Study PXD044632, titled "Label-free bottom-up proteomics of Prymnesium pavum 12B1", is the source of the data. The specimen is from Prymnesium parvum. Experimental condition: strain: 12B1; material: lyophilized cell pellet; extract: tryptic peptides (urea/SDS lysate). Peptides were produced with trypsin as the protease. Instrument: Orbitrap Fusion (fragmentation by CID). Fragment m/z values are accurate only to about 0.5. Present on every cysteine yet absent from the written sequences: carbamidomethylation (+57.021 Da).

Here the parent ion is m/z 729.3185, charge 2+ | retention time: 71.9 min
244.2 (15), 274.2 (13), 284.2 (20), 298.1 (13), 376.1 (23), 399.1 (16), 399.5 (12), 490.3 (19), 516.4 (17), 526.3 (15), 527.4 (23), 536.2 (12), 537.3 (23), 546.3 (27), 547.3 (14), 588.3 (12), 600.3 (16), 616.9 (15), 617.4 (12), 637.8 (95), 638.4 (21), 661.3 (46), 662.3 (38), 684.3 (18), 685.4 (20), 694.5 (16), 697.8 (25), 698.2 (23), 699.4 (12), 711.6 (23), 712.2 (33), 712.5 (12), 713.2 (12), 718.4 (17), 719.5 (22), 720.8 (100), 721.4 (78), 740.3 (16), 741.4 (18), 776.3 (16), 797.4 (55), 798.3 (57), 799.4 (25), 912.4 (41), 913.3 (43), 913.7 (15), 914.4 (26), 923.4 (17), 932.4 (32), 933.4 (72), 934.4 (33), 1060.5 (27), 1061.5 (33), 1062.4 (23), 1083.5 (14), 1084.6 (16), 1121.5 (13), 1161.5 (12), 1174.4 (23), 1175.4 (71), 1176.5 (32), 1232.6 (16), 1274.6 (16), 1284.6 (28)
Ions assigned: y2 = 274.2 | b3 = 284.2 | b4 or y7(2+) = 399.1 | y4 = 536.2 | b5 = 546.3 | b6 = 661.3 | b7 = 718.4 | precursor-18(2+) = 720.8 | y6 = 740.3 | y7 = 797.4 | y8 = 912.4 | y10 = 1174.4
Candidates:
- ALVDFDGGM(+15.99)DM(+15.99)VR (prob. 0.99)
Molecular formula: C60H96N16O22S2
Mass error: -7.0 ppm
Backbone bonds with an ion: 6 of 12
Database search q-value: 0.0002
Protein: Zeta-carotene desaturase, chloroplastic/chromoplastic (AB1Y20_017035, A0AB34IC97)
Position in protein: 208-220
Protein's organism: Prymnesium parvum
Residues whose order the peaks leave open: A1-V3, D4-F5, G8-M9, D10-M11, V12-R13